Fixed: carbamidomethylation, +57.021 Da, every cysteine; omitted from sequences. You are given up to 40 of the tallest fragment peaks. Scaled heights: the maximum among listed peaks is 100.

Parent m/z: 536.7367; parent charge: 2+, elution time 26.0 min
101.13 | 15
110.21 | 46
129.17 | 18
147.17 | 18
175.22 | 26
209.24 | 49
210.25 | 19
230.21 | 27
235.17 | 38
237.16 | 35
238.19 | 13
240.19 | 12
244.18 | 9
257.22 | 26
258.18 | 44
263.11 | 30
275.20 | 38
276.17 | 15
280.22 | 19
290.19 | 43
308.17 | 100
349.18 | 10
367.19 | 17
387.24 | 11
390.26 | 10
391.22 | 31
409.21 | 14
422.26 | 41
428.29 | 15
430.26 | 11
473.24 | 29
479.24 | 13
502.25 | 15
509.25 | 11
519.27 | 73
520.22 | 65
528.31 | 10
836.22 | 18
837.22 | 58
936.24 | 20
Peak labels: 175.22 y1+ +R, 290.19 y2+ +D, 519.27 y4+ +ND, 237.16 b2+ +HV, 387.24 y3-H2O+, 502.25 y4-NH3+, 209.24 a2+
Possible sequences:
1. HVTTDNDDR (0.98)
Elemental formula: C41H65N15O19; Calculated mass: 1071.4581 Da; Precursor mass error: +0.7 ppm; Share of listed intensity explained: 23%; Backbone bonds with an ion: 4 of 8; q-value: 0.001; Protein: Uncharacterized protein (SPN3US_0176, G5DER9); Protein's organism: Salmonella phage; Observed mass: 1071.459 Da; Residues whose order the peaks leave open: H1-V2, T3-D5, N6-D7

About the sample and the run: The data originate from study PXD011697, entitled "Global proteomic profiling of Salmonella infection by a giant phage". Origin (species): Salmonella phage SPN3US. Sample conditions: material: cells; medium: M9CA medium with glucose. Proteins were digested with trypsin. MS used: Orbitrap Fusion Lumos. Expect fragment mass errors of up to 0.5 m/z.